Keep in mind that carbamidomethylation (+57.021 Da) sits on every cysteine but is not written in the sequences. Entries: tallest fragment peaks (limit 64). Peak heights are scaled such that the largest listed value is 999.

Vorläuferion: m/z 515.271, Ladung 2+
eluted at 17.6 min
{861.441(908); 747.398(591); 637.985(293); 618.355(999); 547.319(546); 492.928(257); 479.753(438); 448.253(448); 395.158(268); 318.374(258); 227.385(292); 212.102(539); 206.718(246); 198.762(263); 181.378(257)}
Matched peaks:
y(4) 448.253
y(5) 547.319
y(6) 618.355
y(7) 747.398
y(8) 861.441
y(9)++ 479.753
b(4)-NH3 395.158
internal-PN 212.102
Matches: {"APNEAVSSVR": "very strong, 99%"}
Mods: none
Molecular formula: C42H72N14O16
Calculated mass: 1028.5251 Da
Share of listed intensity explained: 72%
Cleavages seen: 6 of 9
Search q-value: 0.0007
Source protein: Alpha-2-macroglobulin (yfhM, P76578)
Position in protein: 727-736
Observed mass: 1028.527 Da

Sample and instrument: The study covers Escherichia coli and Saccharomyces cerevisiae. Conditions of this sample: material: recombinant Trx-Pol32 RBM (aa 248-264) fusion protein expressed in E. coli; treatment: in vitro kinase reaction with TAP-tagged Rim11. The peptides result from digestion with trypsin. Instrument and fragmentation method: Orbitrap Exploris 480, HCD.